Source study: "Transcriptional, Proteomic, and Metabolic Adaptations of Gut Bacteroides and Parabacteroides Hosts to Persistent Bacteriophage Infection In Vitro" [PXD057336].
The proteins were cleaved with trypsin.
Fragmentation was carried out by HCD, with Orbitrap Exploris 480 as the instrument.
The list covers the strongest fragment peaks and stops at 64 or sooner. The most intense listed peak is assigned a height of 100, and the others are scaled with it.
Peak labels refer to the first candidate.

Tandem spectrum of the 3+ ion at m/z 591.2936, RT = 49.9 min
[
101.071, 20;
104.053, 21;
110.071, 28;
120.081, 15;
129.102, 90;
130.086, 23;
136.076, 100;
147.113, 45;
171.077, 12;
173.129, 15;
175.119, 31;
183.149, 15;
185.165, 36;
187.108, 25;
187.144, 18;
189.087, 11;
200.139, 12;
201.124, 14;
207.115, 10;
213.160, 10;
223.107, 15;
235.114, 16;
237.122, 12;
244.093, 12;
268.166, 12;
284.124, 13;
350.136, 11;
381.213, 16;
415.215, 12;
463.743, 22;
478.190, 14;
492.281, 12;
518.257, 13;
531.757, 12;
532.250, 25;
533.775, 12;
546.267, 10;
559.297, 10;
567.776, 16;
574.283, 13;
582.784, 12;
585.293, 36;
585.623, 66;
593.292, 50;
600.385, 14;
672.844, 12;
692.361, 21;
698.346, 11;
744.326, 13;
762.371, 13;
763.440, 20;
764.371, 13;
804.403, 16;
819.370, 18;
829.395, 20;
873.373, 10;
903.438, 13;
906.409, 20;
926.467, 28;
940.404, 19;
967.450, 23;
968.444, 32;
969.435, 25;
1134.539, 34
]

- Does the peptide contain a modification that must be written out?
  No, there is none to report.

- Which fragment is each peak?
  147.113 y1; 381.213 y3; 593.292 y5; 692.361 y6; 415.215 y7^2; 926.467 y8; 463.743 y8^2; 237.122 b4^2; 129.102 y1-H2O; 130.086 y1-NH3; 698.346 b6-NH3; 531.757 b9-H2O^2; 532.250 b9-NH3^2; 101.071 a1; 585.293 precursor-H2O^3; 585.623 precursor-NH3^3; 284.124 PDA internal; 350.136 DAY internal; 546.267 PHVPD internal; 104.053 imm(M); 110.071 imm(H); 136.076 imm(Y)

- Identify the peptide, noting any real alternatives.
    QSKEEIMPHVPDAYK	99%